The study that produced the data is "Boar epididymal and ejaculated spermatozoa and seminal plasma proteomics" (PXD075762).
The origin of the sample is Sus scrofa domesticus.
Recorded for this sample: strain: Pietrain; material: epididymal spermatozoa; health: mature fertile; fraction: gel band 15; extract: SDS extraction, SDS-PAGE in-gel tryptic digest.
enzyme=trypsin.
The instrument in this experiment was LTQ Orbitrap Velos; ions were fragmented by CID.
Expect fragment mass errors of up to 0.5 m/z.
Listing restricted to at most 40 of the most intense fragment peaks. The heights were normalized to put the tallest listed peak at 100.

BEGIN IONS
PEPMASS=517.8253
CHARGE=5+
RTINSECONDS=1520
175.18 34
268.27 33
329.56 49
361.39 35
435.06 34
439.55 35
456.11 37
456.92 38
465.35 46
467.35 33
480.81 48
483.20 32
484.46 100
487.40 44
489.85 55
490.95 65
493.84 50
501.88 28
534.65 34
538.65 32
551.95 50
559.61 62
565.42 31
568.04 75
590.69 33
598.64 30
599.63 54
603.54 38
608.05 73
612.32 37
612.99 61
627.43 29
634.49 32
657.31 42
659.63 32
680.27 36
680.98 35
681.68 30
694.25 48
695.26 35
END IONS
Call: no peptide assigned
Precursor neutral mass: 2584.090 Da